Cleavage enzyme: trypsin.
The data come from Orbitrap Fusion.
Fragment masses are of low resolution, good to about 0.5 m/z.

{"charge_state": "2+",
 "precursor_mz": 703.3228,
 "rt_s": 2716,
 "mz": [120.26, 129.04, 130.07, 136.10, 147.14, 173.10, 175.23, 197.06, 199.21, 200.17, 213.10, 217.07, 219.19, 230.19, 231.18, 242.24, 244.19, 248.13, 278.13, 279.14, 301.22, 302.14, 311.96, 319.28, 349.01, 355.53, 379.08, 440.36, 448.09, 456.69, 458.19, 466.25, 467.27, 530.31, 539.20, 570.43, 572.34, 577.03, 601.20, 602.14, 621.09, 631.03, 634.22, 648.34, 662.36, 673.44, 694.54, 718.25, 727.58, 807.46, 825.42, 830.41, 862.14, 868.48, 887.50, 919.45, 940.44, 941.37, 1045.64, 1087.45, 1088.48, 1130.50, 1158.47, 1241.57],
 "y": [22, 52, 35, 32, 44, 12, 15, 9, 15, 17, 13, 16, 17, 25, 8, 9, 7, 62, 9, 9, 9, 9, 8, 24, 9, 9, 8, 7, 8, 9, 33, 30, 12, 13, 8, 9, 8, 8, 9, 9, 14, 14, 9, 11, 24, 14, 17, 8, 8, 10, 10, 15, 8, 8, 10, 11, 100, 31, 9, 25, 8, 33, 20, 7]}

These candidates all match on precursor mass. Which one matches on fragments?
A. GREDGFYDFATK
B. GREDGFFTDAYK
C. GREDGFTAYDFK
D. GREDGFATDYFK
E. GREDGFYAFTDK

Answer: A
Matched b and y ions by option: 10 for A, 3 for B, 4 for C, 5 for D and 5 for E.

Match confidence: near certain, 99%
Explained peaks:
129.04: y1-H2O
136.10: imm(Y)
147.14: y1
197.06: b2-NH3
230.19: y2-H2O
248.13: y2
301.22: y3-H2O
302.14: y3-NH3
319.28: y3
440.36: b4-H2O
458.19: b4
466.25: y4
467.27: y4 isotope
662.36: b6
694.54: p-H2O++
825.42: b7
940.44: b8
941.37: b8 isotope
1087.45: b9
1088.48: b9 isotope
1130.50: a10
1158.47: b10
1241.57: b11-H2O